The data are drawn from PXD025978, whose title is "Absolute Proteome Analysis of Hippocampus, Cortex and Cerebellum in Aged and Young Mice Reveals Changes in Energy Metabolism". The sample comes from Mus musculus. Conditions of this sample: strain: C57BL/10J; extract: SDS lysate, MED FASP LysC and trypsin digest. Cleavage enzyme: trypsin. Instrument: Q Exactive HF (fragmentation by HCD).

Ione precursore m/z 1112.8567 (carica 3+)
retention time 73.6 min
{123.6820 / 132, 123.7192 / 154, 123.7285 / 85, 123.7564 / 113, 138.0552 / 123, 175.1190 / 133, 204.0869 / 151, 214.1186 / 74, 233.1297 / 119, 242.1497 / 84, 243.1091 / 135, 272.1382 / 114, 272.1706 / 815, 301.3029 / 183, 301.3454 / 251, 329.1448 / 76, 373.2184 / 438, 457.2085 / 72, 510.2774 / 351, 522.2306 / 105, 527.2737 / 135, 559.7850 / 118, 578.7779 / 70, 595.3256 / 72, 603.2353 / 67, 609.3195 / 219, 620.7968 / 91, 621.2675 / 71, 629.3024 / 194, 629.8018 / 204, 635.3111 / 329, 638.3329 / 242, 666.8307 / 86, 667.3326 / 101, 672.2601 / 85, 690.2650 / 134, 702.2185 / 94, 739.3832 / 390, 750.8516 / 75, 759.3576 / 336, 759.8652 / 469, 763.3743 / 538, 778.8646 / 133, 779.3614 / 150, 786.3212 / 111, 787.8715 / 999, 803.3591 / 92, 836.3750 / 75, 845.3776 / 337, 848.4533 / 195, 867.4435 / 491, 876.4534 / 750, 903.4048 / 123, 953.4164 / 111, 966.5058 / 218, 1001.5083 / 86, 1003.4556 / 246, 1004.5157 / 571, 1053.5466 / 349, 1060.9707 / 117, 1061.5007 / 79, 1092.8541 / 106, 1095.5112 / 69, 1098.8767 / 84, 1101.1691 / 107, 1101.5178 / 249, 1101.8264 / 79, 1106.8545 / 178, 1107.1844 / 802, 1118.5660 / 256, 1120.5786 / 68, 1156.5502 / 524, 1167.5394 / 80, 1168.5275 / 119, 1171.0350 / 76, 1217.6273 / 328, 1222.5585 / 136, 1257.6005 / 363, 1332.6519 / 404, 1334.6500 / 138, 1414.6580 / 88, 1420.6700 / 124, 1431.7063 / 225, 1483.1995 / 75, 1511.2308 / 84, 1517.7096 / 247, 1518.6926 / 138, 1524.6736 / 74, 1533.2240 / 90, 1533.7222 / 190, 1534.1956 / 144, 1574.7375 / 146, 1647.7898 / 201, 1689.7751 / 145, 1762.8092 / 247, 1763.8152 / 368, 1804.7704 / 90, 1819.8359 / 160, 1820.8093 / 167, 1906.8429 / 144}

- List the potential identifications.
  RDYSLQIQNVDVTDDGPYTCSVQTQHTPR, probability 0.99

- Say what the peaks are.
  {"175.1190": "y1", "214.1186": "int(NV)", "242.1497": "int(LQ)", "243.1091": "int(QN)", "272.1382": "b2", "272.1706": "y2", "329.1448": "int(NVD)", "373.2184": "y3", "510.2774": "y4", "522.2306": "b4", "527.2737": "y9^2+", "559.7850": "b9^2+", "578.7779": "y10^2+", "609.3195": "b10^2+", "620.7968": "y11-17^2+", "629.3024": "y11^2+", "629.8018": "y11^2+ 13C", "635.3111": "b5", "638.3329": "y5", "666.8307": "b11^2+", "667.3326": "b11^2+ 13C", "739.3832": "y6", "750.8516": "y13-17^2+", "759.3576": "y13^2+", "759.8652": "y13^2+ 13C", "763.3743": "b6", "778.8646": "y14-18^2+", "779.3614": "y14-17^2+", "787.8715": "y14^2+", "836.3750": "y15-18^2+", "845.3776": "y15^2+", "867.4435": "y7", "876.4534": "b7", "953.4164": "y17^2+", "966.5058": "y8", "1004.5157": "b8", "1053.5466": "y9", "1101.5178": "b9-17", "1106.8545": "precursor-18^3+", "1107.1844": "precursor-17^3+", "1118.5660": "b9", "1156.5502": "y10", "1217.6273": "b10", "1222.5585": "y22-17^2+", "1257.6005": "y11", "1332.6519": "b11", "1420.6700": "y12", "1431.7063": "b12", "1517.7096": "y13", "1524.6736": "b27-17^2+", "1574.7375": "y14", "1647.7898": "b14", "1689.7751": "y15", "1762.8092": "b15", "1763.8152": "b15 13C", "1804.7704": "y16", "1819.8359": "b16"}

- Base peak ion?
  The signal at m/z 787.8715 is annotated y14^2+: the last 14 residues (GPYTCSVQTQHTPR), charge 2+.

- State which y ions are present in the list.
  y1, y2, y3, y4, y5, y6, y7, y8, y9, y10, y11, y12, y13, y14, y15, y16 and y17.

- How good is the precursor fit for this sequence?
  The theoretical m/z is 1112.8565, which gives an error of +0.2 ppm.

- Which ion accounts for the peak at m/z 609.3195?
  m/z 609.3195 represents b10^2+, namely the first 10 residues (RDYSLQIQNV), charge 2+.